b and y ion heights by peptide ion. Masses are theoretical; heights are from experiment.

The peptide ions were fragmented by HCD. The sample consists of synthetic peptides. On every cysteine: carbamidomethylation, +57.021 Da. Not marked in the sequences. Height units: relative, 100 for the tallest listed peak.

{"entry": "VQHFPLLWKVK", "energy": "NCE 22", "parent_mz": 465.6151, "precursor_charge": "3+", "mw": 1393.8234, "peak_list": [[147.113, 5, "y1"], [228.134, 21, "b2"], [246.181, 5, "y2"], [280.681, 10, "y4++"], [305.161, 16, "b5++"], [337.223, 16, "y5++"], [361.703, 27, "b6++"], [365.193, 12, "b3"], [374.276, 10, "y3"], [418.245, 10, "b7++"], [442.292, 10, "y7++"], [511.285, 2, "b8++"], [512.262, 18, "b4"], [515.826, 13, "y8++"], [560.355, 64, "y4"], [575.332, 4, "b9++"], [584.355, 100, "y9++"], [609.314, 7, "b5"], [624.866, 5, "b10++"], [648.385, 14, "y10++"], [673.440, 51, "y5"], [722.398, 34, "b6"], [786.524, 4, "y6"], [835.482, 9, "b7"], [883.576, 18, "y7"], [1021.562, 2, "b8"], [1030.645, 1, "y8"]]}

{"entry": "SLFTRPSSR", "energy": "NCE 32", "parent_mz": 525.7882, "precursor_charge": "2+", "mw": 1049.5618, "peak_list": [[175.119, 83, "y1"], [201.123, 74, "b2"], [301.672, 2, "y5++"], [303.174, 5, "b5++"], [348.192, 16, "b3"], [352.196, 9, "y6++"], [395.216, 4, "b7++"], [425.730, 29, "y7++"], [446.236, 100, "y4"], [449.239, 5, "b4"], [482.272, 9, "y8++"], [602.337, 5, "y5"], [605.341, 32, "b5"], [703.385, 7, "y6"], [789.425, 9, "b7"], [850.453, 10, "y7"], [876.457, 27, "b8"]]}

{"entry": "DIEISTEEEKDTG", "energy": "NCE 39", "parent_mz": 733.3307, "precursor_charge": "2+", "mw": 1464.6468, "peak_list": [[177.087, 7, "y2"], [229.118, 100, "b2"], [358.161, 67, "b3"], [420.209, 34, "y4"], [471.245, 3, "b4"], [549.251, 11, "y5"], [678.294, 6, "y6"], [807.337, 3, "y7"], [908.384, 3, "y8"], [995.416, 10, "y9"], [1108.500, 3, "y10"]]}

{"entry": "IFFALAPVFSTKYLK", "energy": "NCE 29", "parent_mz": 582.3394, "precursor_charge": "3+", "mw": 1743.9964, "peak_list": [[147.113, 6, "y1"], [260.197, 3, "y2"], [261.160, 63, "b2"], [408.228, 10, "b3"], [423.260, 4, "y3"], [443.755, 3, "y7++"], [479.265, 8, "b4"], [493.289, 2, "y8++"], [541.816, 92, "y9++"], [551.355, 1, "y4"], [577.334, 45, "y10++"], [592.349, 1, "b5"], [633.876, 28, "y11++"], [652.403, 4, "y5"], [663.386, 2, "b6"], [669.395, 33, "y12++"], [739.435, 12, "y6"], [742.929, 61, "y13++"], [816.463, 13, "y14++"], [886.503, 24, "y7"], [985.572, 7, "y8"], [1082.625, 100, "y9"], [1153.662, 17, "y10"], [1266.746, 6, "y11"], [1337.783, 2, "y12"]]}

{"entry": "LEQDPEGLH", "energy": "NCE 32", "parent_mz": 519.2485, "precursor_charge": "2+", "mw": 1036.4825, "peak_list": [[156.077, 43, "y1"], [243.134, 36, "b2"], [269.161, 6, "y2"], [276.642, 27, "y5++"], [326.182, 25, "y3"], [371.193, 4, "b3"], [398.185, 3, "y7++"], [455.225, 7, "y4"], [486.219, 4, "b4"], [552.278, 100, "y5"], [667.305, 26, "y6"], [769.336, 3, "b7"], [795.363, 15, "y7"], [924.406, 12, "y8"]]}